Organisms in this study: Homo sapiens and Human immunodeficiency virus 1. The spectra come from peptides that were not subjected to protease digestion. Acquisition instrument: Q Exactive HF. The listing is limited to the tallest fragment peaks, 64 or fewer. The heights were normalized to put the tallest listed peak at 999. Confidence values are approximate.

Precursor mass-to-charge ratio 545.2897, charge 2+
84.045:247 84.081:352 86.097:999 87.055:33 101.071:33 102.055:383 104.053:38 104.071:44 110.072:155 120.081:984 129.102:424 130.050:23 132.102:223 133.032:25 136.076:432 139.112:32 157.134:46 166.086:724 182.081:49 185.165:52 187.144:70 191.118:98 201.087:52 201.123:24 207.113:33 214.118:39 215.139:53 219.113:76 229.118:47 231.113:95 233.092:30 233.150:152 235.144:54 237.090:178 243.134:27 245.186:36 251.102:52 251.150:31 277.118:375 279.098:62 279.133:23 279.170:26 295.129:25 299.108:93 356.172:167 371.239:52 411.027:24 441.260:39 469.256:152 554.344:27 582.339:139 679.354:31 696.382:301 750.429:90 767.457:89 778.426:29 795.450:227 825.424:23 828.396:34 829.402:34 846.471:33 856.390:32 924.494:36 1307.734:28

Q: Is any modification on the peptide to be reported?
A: No, there is none to report.

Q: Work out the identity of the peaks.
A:
- y1, 166.086
- y2, 295.129
- b2, 219.113
- b3, 356.172
- b4, 469.256
- b5, 582.339
- b6, 696.382
- b7, 795.450
- b8, 924.494
- y2-H2O, 277.118
- b6-NH3, 679.354
- b7-NH3, 778.426
- a2, 191.118
- a4, 441.260
- a5, 554.344
- a7, 767.457
- internal-VE-CO, 201.123
- internal-NV, 214.118
- internal-VE, 229.118
- internal-HL, 251.150
- E-H2O immonium, 84.045
- L/I immonium, 86.097
- N immonium, 87.055
- E immonium, 102.055
- H immonium, 110.072
- F immonium, 120.081

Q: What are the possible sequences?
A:
- FAHLINVEF: 99%

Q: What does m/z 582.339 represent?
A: The signal at m/z 582.339 is annotated b5: the first 5 residues (FAHLI), charge 1+.